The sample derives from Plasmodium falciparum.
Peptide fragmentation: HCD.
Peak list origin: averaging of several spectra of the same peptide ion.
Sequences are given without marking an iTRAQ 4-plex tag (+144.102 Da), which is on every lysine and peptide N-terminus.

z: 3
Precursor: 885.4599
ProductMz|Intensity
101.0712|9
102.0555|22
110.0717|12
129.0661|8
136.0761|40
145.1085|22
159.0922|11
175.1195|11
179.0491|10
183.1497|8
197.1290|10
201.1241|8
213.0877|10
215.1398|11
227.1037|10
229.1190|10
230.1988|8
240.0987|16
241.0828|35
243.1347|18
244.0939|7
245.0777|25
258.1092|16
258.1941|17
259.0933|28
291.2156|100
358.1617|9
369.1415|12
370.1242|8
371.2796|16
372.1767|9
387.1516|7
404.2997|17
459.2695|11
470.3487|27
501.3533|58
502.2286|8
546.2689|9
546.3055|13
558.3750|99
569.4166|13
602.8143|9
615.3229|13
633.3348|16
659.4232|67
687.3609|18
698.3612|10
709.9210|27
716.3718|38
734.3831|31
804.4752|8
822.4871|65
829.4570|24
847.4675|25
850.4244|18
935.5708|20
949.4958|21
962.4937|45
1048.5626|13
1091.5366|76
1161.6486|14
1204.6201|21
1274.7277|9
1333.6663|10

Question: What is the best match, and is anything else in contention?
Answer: ISNSSTIDEIEEEQLYTGPLK (confidence 0.99)

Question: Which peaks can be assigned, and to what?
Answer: {"101.0712": "immonium Q", "102.0555": "immonium E", "136.0761": "immonium Y", "145.1085": "tag ion", "197.1290": "TI-H2O internal", "201.1241": "ID-CO internal", "215.1398": "TI internal", "229.1190": "ID internal", "230.1988": "a(1)", "240.0987": "EQ-H2O internal", "241.0828": "EE-H2O internal", "243.1347": "EI internal", "245.0777": "DE internal", "258.1092": "EQ internal", "258.1941": "b(1)", "259.0933": "EE internal", "291.2156": "y(1)", "358.1617": "IDE internal", "369.1415": "EEQ-H2O internal", "372.1767": "EIE internal", "387.1516": "EEQ internal", "404.2997": "y(2)", "459.2695": "b(3)", "501.3533": "y(3)", "546.3055": "b(4)", "558.3750": "y(4)", "615.3229": "b(5)-H2O", "633.3348": "b(5)", "659.4232": "y(5)", "716.3718": "b(6)-H2O", "734.3831": "b(6)", "804.4752": "y(6)-H2O", "822.4871": "y(6)", "829.4570": "b(7)-H2O", "847.4675": "b(7)", "935.5708": "y(7)", "962.4937": "b(8)", "1091.5366": "b(9)", "1204.6201": "b(10)", "1333.6663": "b(11)"}